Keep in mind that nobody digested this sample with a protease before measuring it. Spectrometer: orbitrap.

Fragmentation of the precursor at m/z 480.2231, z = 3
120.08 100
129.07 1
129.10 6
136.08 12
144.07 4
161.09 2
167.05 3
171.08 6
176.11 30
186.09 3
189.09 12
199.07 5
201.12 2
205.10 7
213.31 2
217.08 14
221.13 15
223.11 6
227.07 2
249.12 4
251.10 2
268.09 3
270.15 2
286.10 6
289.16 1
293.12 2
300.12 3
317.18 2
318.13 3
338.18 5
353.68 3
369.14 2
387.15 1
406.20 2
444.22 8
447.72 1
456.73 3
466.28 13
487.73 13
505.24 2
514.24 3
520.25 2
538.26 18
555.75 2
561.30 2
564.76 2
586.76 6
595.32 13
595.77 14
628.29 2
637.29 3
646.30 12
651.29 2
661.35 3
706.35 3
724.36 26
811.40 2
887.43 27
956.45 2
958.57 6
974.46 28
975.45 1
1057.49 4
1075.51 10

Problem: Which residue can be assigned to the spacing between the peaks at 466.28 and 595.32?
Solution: Peak-to-peak difference 129.04; matches glutamate (E), residue mass 129.04.

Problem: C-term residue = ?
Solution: Y (tyrosine).

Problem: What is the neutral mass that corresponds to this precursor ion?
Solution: Using (m/z − 1.00728) × 3, the mass is 1437.647 Da.

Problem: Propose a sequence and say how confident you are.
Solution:
1) FTDTSYEEKRY (confident)

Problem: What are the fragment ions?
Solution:
ion	m/z
y2 +RY	338.18
y3 +K	466.28
y4 +E	595.32
y5 +E	724.36
y6 +Y	887.43
y6 2+	444.22
y7 +S	974.46
y7 2+	487.73
y8 +T	1075.51
y8 2+	538.26
y9 2+ +D	595.77
y10 2+ +T	646.30
b2 +FT	249.12
y4-H2O 2+	289.16
y5-H2O	706.35
y5-H2O 2+	353.68
y7-H2O	956.45
y8-H2O	1057.49
y9-H2O 2+	586.76
y10-H2O 2+	637.29
a2	221.13
internal-TS-CO	161.09
internal-TS-H2O	171.08
internal-TS	189.09
internal-TD-H2O	199.07
internal-TD	217.08
internal-SY-CO	223.11
internal-SY	251.10
internal-YE	293.12
internal-TDT-H2O	300.12
internal-TDT	318.13
Imm-F	120.08
Imm-Y	136.08

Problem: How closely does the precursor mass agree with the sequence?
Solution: The m/z calculates to 480.2210, so the error is +4.3 ppm.

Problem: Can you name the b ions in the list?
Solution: b2.

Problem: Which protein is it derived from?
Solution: Glutathione S-transferase Mu 3 (GSTM3, P21266), residues 27 to 37.

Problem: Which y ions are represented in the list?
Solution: y2, y3, y4, y5, y6, y7, y8, y9 and y10.